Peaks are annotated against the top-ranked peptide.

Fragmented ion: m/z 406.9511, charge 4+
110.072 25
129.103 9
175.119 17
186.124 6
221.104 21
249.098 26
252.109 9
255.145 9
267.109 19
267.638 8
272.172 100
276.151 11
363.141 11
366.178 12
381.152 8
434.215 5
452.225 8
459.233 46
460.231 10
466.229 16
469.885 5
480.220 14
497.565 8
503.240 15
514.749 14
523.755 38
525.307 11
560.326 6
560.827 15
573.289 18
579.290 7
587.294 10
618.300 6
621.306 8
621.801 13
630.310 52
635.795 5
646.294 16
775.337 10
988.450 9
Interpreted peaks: 110.072 imm H, 175.119 y1+, 249.098 int EH-H2O, 252.109 int HN, 255.145 y2-NH3+, 267.109 int EH, 272.172 y2+, 363.141 int EHN-H2O, 366.178 b3+, 381.152 int EHN, 452.225 a4+, 459.233 y7++, 466.229 y11+++, 480.220 b4+, 514.749 y8-H2O++, 523.755 y8++, 573.289 y9++, 579.290 b5+, 587.294 y4+, 621.306 y10-H2O++, 621.801 y10-NH3++, 630.310 y10++
First choice: VEHNVESSRWEPR
Estimated probability: 99%
Modified residues: none
Calculated mass: 1623.7754 Da
Precursor error: -0.0 ppm
Intensity explained: 73%
Bonds covered: 8 of 12
Order taken from the database: V1-E2, S7-R9, W10-E11

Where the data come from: Sample details: run type: standard. Peptide fragmentation: HCD. The peptides are synthetic standards.